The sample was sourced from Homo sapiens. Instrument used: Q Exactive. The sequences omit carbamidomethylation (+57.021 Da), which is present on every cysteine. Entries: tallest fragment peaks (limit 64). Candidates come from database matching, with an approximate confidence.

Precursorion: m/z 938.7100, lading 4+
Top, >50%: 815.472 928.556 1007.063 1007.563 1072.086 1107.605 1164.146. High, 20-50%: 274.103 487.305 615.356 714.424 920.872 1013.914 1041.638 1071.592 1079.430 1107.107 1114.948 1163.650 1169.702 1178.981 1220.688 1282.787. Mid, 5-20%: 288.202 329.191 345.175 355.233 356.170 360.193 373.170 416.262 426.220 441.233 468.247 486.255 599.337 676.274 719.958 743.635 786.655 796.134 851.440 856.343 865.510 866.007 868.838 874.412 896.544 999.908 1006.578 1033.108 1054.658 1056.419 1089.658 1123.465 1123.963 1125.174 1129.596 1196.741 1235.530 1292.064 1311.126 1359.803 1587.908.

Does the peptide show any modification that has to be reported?
Yes - oxidation on M1 and oxidation on M6.

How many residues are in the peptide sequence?
31 residues long.

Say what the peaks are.
815.472 y7; 928.556 y8; 615.356 y5; 1178.981 b19^2; 714.424 y6; 920.872 b15^2; 1013.914 b16^2; 1169.702 y10; 1041.638 y9; 1114.948 b18^2; 487.305 y4; 1079.430 b17^2; 1282.787 y11; 1235.530 b20^2; 355.233 int QIL; 676.274 b16^3; 360.193 b3; 288.202 y2; 416.262 y3; 719.958 b17^3; 743.635 b18^3; 856.343 b14^2; 1292.064 b21^2

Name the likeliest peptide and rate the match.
{"M[+15.9949]VLTEM[+15.9949]PHHSEEEEEWMAQILQILTVQAQLR": 0.99}

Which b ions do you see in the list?
b3, b14, b15, b16, b17, b18, b19, b20 and b21.

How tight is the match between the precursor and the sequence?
+1.4 ppm, based on a calculated m/z of 938.7087.

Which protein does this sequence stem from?
Stalled ribosome sensor GCN1 (GCN1, Q92616), residues 987 to 1017.